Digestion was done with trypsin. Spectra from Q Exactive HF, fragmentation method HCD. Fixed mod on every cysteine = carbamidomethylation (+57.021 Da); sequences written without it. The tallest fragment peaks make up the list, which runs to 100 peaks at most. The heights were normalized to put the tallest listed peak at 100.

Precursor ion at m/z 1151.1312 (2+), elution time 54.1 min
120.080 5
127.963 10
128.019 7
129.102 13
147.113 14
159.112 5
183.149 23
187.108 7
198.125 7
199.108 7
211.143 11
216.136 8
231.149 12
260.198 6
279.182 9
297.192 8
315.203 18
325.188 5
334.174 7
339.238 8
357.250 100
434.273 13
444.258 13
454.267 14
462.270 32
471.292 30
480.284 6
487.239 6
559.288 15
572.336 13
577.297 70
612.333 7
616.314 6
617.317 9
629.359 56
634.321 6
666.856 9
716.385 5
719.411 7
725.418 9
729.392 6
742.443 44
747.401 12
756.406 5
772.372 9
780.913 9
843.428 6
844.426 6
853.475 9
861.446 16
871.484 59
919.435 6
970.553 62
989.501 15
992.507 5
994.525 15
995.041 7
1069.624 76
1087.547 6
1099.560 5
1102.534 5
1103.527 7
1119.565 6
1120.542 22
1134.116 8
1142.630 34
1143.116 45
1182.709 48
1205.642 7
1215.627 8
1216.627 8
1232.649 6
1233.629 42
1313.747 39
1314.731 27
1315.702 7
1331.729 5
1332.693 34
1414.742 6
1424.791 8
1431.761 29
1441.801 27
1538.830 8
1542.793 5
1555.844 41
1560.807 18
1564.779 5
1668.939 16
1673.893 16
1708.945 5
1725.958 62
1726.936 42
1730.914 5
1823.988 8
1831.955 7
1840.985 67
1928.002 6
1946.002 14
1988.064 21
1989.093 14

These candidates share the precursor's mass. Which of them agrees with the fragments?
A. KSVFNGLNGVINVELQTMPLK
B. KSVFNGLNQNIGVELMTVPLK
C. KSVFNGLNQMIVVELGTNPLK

Option C. Looking at matched b and y ions, we get 10 for A, 12 for B and 22 for C.

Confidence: firm, 99%
Assignments: 147.113 = y1 | 260.198 = y2 | 357.250 = y3 | 471.292 = y4 | 572.336 = y5 | 629.359 = y6 | 742.443 = y7 | 871.484 = y8 | 970.553 = y9 | 1069.624 = y10 | 1182.709 = y11 | 1313.747 = y12 | 1441.801 = y13 | 1555.844 = y14 | 1668.939 = y15 | 1725.958 = y16 | 216.136 = b2 | 315.203 = b3 | 462.270 = b4 | 1119.565 = b10 | 1232.649 = b11 | 1331.729 = b12 | 129.102 = y1-H2O | 339.238 = y3-H2O | 454.267 = y4-NH3 | 612.333 = y6-NH3 | 725.418 = y7-NH3 | 853.475 = y8-H2O | 1424.791 = y13-NH3 | 1538.830 = y14-NH3 | 1708.945 = y16-NH3 | 198.125 = b2-H2O | 199.108 = b2-NH3 | 297.192 = b3-H2O | 444.258 = b4-H2O | 559.288 = b5-NH3 | 616.314 = b6-NH3 | 729.392 = b7-NH3 | 843.428 = b8-NH3 | 1102.534 = b10-NH3 | 1215.627 = b11-NH3 | 1542.793 = b14-NH3 | 1928.002 = b18-NH3 | 434.273 = a4 | 1142.630 = precursor-NH3²⁺ | 159.112 = int(SV-CO) | 183.149 = int(PL-CO) | 187.108 = int(SV) | 211.143 = int(PL) | 325.188 = int(NPL) | 334.174 = int(SVF) | 120.080 = imm. F | 844.426 = b8-NH3 isotope | 1216.627 = b11-NH3 isotope